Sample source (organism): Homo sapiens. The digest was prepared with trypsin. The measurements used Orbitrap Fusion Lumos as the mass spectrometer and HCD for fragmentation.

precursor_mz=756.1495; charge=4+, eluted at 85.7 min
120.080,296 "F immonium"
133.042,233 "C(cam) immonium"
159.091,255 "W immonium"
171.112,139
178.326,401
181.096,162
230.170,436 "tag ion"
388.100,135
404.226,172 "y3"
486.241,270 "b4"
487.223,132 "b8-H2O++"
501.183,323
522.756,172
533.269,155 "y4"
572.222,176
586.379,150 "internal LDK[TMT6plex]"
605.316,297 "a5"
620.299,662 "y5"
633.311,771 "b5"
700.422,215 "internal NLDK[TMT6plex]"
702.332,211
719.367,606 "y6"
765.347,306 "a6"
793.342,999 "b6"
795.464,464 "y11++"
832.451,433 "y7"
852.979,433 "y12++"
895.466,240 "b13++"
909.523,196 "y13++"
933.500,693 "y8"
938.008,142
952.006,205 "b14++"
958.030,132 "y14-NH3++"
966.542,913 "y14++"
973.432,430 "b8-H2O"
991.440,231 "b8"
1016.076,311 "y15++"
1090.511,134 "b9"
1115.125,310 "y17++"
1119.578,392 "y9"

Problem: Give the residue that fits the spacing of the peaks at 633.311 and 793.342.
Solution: The residue matching the gap of 160.031 is cysteine (C) with carbamidomethylation, residue mass 160.031.

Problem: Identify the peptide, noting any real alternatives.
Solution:
  RNQSFC[Carbamidomethyl]PTVNLDK[TMT6plex]LWTLVSEQTR (prob. 0.99)

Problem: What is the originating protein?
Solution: Large ribosomal subunit protein uL15 (RPL27A, P46776), residues 65 to 87.

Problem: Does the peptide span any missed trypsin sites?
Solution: 2; cleavage was missed after R1 and K13.

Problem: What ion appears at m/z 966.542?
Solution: m/z 966.542 is due to y14++, that is, the last 14 residues (NLDKLWTLVSEQTR), charge 2+.

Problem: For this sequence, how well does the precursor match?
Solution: From the calculated m/z, 756.1499, an error of -0.5 ppm follows.